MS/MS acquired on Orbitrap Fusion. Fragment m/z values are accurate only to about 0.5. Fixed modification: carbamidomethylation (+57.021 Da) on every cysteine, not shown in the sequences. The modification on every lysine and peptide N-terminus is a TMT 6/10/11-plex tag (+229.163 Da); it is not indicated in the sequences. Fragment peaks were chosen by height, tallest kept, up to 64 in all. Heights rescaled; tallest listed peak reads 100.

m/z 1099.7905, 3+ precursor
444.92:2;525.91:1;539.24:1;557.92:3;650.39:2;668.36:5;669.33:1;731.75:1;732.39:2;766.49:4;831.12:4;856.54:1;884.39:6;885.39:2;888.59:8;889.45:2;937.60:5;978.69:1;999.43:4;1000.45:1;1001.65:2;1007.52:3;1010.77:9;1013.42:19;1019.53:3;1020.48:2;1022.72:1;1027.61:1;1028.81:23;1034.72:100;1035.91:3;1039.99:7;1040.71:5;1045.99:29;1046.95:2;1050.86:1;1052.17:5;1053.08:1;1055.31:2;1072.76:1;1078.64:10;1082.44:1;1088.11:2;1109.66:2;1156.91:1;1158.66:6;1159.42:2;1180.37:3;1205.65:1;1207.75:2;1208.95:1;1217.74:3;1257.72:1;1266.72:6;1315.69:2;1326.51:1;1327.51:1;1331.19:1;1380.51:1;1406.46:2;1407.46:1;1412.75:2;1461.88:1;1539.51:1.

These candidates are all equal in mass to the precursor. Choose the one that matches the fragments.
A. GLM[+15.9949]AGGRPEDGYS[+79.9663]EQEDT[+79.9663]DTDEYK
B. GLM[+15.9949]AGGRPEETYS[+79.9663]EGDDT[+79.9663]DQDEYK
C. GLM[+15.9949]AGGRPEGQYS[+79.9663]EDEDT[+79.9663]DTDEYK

Answer: C

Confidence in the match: 95%
Ion assignments: 1010.77 [b17-H3PO4++], 888.59 [b15-H3PO4++ or b7+], 1266.72 [b21-H3PO4++], 884.39 [y5+], 1158.66 [b19-H3PO4++], 668.36 [y3+], 937.60 [b15++], 999.43 [y6+], 766.49 [b13-H3PO4++], 831.12 [b14-H3PO4++], 1180.37 [y7+], 557.92 [b9++], 1315.69 [b21++], 732.39 [b6+], 1406.46 [y9-H2O+], 444.92 [b7++], 885.39 [y5+ M+1], 1000.45 [y6+ M+1], 1082.44 [y7-H3PO4+], 669.33 [y3+ M+1], 1326.51 [y9-H3PO4+], 1407.46 [y9-H2O+ M+1], 1327.51 [y9-H3PO4+ M+1]